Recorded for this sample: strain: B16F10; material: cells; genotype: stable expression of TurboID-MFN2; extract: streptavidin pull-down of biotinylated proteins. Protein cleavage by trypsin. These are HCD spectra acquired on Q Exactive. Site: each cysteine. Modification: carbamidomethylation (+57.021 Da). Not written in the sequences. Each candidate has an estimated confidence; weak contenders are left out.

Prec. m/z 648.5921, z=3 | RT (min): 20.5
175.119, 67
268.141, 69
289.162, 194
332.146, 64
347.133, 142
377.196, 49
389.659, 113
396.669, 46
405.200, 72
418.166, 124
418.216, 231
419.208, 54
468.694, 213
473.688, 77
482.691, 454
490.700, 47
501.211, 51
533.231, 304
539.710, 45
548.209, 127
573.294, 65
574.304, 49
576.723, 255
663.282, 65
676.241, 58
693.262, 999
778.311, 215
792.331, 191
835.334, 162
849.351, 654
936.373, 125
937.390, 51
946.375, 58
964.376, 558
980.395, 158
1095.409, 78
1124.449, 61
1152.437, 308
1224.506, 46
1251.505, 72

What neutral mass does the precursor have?
Take the m/z, subtract 1.00728, multiply what remains by 3, and you get 1942.754 Da.

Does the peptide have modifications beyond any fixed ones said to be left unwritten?
Reportable modification: yes; cyclisation to pyroglutamate on the N-terminus.

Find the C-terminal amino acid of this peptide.
The residue is arginine (R).

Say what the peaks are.
175.119: y1, 289.162: y3, 533.231: y5, 693.262: y6, 347.133: y6++, 792.331: y7, 396.669: y7++, 849.351: y8, 980.395: y9, 490.700: y9++, 268.141: b2, 405.200: b3, 663.282: b5, 332.146: b5++, 778.311: b6, 389.659: b6++, 835.334: b7, 418.166: b7++, 964.376: b8, 482.691: b8++, 1095.409: b9, 548.209: b9++, 1152.437: b10, 576.723: b10++, 1251.505: b11, 676.241: y6-NH3, 473.688: b8-H2O++, 1124.449: a10

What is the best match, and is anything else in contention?
* [Gln->pyro-Glu]-QRHEEDGEMGVCDEGGR (0.99)

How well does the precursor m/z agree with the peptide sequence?
m/z (calc) = 648.5917; error = +0.6 ppm.